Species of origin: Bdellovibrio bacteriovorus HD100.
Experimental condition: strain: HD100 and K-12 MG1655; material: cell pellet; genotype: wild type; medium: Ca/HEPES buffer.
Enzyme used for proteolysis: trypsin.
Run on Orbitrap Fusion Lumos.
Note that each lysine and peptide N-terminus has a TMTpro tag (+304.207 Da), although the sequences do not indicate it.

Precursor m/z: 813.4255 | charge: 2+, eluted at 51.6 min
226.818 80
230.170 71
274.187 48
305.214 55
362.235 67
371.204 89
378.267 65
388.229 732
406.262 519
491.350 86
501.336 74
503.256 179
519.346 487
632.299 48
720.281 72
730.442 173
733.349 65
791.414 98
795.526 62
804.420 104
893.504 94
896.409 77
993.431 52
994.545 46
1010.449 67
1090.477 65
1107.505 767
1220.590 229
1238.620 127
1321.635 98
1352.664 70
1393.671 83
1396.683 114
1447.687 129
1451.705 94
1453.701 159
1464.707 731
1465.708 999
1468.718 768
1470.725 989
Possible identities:
* TLPNYTEDNVR, 0.99
Modifications: only the fixed ones | Molecular formula: C64[13C]7H113N17[15N]2O24 | Monoisotopic mass: 1624.8381 Da | Precursor error: -1.0 ppm | Explained intensity: 49% | Bond coverage: 9 of 10
Identified fragments: 274.187 y2; 305.214 intact tag; 371.204 y3-NH3; 378.267 a1; 388.229 y3; 406.262 b1; 491.350 a2; 501.336 b2-H2O; 503.256 y4; 519.346 b2; 632.299 y5; 720.281 int. PNYTED; 730.442 b4; 733.349 y6; 804.420 p-H2O 2+; 893.504 b5; 896.409 y7; 993.431 y8-NH3; 994.545 b6; 1010.449 y8; 1090.477 y9-NH3; 1107.505 y9; 1220.590 y10; 1238.620 b8; 1352.664 b9